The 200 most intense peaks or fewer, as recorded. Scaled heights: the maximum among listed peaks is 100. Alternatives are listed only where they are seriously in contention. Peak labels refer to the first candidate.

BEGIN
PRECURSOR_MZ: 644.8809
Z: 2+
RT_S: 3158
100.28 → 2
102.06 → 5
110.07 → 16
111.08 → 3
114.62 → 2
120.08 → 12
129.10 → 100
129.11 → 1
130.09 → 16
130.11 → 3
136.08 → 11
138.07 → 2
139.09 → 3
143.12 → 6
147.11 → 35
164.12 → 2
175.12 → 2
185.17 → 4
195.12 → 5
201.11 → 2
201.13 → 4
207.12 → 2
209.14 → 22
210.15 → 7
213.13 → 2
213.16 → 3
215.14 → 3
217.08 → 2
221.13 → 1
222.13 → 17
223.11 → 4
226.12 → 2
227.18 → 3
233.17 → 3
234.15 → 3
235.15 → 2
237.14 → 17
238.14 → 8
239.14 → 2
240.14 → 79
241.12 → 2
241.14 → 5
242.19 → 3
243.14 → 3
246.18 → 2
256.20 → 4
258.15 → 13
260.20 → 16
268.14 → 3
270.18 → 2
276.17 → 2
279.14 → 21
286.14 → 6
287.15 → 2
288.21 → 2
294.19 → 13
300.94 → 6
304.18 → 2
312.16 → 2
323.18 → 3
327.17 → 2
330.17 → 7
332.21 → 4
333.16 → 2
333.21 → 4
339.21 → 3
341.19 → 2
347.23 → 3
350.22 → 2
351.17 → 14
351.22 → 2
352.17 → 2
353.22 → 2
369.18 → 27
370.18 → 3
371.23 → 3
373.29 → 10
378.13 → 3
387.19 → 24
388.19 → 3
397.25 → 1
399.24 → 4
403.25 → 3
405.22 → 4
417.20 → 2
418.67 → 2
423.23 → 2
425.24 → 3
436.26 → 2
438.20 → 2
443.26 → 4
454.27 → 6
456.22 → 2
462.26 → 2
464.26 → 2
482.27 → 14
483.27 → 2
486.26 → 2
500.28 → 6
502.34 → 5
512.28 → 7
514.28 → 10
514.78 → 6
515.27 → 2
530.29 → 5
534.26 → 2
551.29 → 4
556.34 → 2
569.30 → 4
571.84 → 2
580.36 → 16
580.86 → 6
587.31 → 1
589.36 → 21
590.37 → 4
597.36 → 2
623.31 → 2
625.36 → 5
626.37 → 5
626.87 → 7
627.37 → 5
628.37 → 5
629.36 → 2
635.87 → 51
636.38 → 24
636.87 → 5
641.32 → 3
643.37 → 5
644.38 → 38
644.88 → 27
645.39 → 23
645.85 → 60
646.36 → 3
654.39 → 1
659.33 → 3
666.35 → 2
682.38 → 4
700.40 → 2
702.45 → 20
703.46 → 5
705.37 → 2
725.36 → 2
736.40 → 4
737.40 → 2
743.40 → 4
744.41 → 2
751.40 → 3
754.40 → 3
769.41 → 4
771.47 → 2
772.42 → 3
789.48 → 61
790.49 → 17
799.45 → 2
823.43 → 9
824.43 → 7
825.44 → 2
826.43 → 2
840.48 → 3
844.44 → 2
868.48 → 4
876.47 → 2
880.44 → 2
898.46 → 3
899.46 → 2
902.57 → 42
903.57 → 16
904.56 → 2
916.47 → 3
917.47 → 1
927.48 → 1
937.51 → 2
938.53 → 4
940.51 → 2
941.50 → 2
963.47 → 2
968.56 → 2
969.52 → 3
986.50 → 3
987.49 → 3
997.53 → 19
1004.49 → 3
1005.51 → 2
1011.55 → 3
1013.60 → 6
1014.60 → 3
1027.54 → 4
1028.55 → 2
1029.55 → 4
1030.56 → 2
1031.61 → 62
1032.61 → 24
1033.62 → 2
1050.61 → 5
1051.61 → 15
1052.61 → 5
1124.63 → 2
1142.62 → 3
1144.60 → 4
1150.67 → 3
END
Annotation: y(1) +K = 147.11, y(2) +L = 260.20, y(3) +L = 373.29, y(5) +SE = 589.36, y(6) +L = 702.45, y(7) +S = 789.48, y(8) +L = 902.57, y(9) +E = 1031.61, y(10)++ +K = 580.36, b(2) +EK = 258.15, b(3) +E = 387.19, b(4) +L = 500.28, b(5) +S = 587.31, b(6) +L = 700.40, b(8) +SE = 916.47, b(9) +L = 1029.55, y(1)-H2O = 129.10, y(1)-NH3 = 130.09, y(2)-H2O = 242.19, y(7)-H2O = 771.47, y(9)-H2O = 1013.60, y(10)-NH3++ = 571.84, b(2)-H2O = 240.14, b(3)-H2O = 369.18, b(4)-H2O = 482.27, b(5)-H2O = 569.30, b(6)-H2O = 682.38, b(8)-H2O = 898.46, b(9)-H2O = 1011.55, b(10)-H2O = 1124.63, a(1) = 102.06, prec-H2O++ = 635.87, prec++ = 644.88, int(LS) = 201.13, int(EL-CO) = 215.14, int(SE) = 217.08, int(LL) = 227.18, int(EL) = 243.14, int(ELS-H2O) = 312.16, int(ELS) = 330.17, int(KEL-H2O) = 353.22, int(KEL) = 371.23, int(SLSE) = 417.20, y(1)-H2O isotope = 130.11, b(3)-H2O isotope = 370.18, b(3) isotope = 388.19, b(4)-H2O isotope = 483.27, y(10)++ isotope = 580.86, y(5) isotope = 590.37, prec-H2O++ isotope = 636.38, prec++ isotope = 645.39, y(6) isotope = 703.46, y(7) isotope = 790.49, b(8)-H2O isotope = 899.46, y(8) isotope = 903.57, b(8) isotope = 917.47, y(9)-H2O isotope = 1014.60, b(9) isotope = 1030.56, y(9) isotope = 1032.61, y(9) 2nd isotope = 1033.62
Putative peptide: EKELSLSELLK
Estimated probability: 99%
Other possibilities: none close
Backbone bonds with an ion: 9 of 10 | Observed mass: 1287.747 Da | Residues the ladder does not order: S7-E8
Likely interfering peptide: HVLIVFDDLSK, 2+, precursor 643.37. Ions: y(2) = 234.15, b(2) = 237.14, y(3) = 347.23, b(3) = 350.22, y(4) = 462.26, y(7) = 823.43

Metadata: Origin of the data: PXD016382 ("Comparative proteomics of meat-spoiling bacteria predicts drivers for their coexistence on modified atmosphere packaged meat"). Experimental condition: material: bacterial cells; medium: meat simulation medium; time: exponential growth phase. Proteins were subjected to digestion with trypsin. Spectra from Q Exactive HF-X, fragmentation method HCD.